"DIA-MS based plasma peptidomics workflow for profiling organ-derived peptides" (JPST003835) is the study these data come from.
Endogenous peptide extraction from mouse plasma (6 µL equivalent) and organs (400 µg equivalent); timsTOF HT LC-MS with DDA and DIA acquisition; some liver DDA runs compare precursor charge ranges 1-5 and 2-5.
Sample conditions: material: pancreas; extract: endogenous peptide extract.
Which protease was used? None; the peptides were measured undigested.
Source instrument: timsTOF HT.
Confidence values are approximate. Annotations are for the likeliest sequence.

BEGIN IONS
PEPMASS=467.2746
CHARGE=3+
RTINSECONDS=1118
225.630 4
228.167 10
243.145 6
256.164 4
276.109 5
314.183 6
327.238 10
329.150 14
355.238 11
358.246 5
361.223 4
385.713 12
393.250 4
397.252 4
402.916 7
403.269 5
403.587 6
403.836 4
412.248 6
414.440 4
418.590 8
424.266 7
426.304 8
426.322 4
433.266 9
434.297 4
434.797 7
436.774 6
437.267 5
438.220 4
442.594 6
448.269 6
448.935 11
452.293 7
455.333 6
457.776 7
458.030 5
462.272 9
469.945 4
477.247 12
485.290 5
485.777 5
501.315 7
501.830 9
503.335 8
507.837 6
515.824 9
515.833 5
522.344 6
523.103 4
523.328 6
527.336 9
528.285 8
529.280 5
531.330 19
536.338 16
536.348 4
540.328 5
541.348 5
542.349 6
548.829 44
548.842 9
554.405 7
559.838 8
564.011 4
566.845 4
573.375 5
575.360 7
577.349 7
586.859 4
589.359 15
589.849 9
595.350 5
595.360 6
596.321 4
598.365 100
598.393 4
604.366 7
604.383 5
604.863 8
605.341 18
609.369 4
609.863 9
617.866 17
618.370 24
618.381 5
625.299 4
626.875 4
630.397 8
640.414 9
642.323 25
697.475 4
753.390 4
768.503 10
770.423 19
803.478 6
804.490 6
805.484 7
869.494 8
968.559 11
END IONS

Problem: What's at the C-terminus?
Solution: The residue is phenylalanine (F).

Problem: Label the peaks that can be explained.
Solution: 329.15 y2 +YF; 528.29 y4 +KA; 642.32 y5 +N; 770.42 y6 +K; 385.71 y6²⁺; 869.49 y7 +V; 968.56 y8 +V; 548.83 y9²⁺ +K; 598.37 y10²⁺ +V; 448.27 y11³⁺ +F; 531.33 b5; 630.40 b6 +V; 436.77 b8²⁺ +KN; 536.34 b10²⁺ +KA; 617.87 b11²⁺ +Y; 625.30 y5-NH3; 753.39 y6-NH3; 589.85 y10-NH3²⁺; 527.34 b10-H2O²⁺; 503.34 a5; 314.18 int. NKA; 327.24 int. VKV; 455.33 int. KVVK; 477.25 int. NKAY; 618.37 b11²⁺ M+1

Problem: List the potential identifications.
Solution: GFVKVVKNKAYF
Confidence: 0.99